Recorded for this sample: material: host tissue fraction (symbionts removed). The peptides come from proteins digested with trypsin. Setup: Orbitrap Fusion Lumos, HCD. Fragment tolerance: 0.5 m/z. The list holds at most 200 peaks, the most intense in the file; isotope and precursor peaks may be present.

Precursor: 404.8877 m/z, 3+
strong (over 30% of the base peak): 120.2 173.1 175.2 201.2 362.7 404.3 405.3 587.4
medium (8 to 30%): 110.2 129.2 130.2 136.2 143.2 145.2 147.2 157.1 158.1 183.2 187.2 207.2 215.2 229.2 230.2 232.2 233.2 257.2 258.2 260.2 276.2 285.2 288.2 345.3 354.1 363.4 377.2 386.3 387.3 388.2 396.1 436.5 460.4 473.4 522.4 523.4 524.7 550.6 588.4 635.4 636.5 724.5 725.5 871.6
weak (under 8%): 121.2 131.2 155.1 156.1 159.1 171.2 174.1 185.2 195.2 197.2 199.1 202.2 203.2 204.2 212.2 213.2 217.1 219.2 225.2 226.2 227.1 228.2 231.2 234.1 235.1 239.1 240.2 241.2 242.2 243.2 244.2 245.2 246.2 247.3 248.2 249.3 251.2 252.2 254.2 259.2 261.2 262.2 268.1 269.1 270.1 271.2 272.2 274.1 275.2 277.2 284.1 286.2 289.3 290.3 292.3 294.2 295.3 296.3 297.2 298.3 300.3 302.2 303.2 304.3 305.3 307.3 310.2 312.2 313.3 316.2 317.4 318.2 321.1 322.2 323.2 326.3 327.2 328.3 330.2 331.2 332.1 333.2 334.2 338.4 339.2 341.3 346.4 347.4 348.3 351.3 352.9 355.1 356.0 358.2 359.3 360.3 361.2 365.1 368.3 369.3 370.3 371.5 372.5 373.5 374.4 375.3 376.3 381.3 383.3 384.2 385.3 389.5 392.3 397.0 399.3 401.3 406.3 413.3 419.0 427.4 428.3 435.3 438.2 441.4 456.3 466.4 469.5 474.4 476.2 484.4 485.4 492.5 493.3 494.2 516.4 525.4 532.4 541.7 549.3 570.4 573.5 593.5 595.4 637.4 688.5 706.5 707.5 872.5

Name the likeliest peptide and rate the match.
- LDLFHNQGLR | 99%

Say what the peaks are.
201.2: a2, 120.2: immonium F, 587.4: y5, 175.2: y1, 362.7: y6(2+), 724.5: y6, 436.5: y7(2+), 345.3: y3, 229.2: b2, 288.2: y2, 588.4: y5 isotope, 725.5: y6 isotope, 871.6: y7, 473.4: y4, 872.5: y7 isotope

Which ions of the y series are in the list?
y1, y2, y3, y4, y5, y6 and y7.

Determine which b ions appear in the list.
b2.

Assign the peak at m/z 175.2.
The ion y1 gives the peak at m/z 175.2; it corresponds to the last residue (R), charge 1+.